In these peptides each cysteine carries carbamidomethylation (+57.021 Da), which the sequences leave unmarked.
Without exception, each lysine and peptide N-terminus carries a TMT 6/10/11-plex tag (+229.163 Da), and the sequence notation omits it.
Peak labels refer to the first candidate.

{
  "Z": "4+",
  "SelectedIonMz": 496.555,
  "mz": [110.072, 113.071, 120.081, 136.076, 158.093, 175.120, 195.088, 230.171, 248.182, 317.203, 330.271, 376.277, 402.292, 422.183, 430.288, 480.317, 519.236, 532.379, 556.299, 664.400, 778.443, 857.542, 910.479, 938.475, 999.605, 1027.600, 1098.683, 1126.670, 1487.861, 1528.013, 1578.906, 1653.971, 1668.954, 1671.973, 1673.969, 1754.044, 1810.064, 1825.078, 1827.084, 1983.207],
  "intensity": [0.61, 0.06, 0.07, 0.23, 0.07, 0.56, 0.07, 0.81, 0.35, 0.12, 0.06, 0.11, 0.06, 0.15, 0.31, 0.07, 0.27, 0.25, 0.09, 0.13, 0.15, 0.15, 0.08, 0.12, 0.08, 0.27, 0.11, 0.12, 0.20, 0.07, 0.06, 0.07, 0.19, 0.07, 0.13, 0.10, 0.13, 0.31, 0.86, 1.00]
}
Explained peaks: imm Y 136.076, y1-NH3 158.093, y1 175.120, tag ion 230.171, y2 532.379, b2 556.299, y5 857.542, a4 999.605, b4 1027.600, b5 1126.670, precursor 1983.207
Likeliest peptide: YYNKVPVEKR (99%)
Calculated monoisotopic mass: 1982.1922 Da | Intensity explained: 42% | Bond coverage: 5 of 9 | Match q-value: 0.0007 | Organism: Homo sapiens | Order not shown by the fragments: Y1-Y2, N3-K4, P6-E8

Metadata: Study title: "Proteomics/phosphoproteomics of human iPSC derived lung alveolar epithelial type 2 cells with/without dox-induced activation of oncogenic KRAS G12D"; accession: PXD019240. The sample was taken from Homo sapiens. Sample conditions: strain: iPSC line with NKX2-1 GFP and SFTPC tdTomato reporters; material: iPSC-derived alveolar epithelial type 2 cells; genotype: doxycycline-inducible KRAS G12D in AAVS1; extract: whole proteome; tmt mix: doxycycline vs vehicle. Peptides were generated by digestion with trypsin. Measured on Q Exactive HF-X. Peaks come from MaxQuant's processed lists, in which most multiply charged fragments are given as 1+.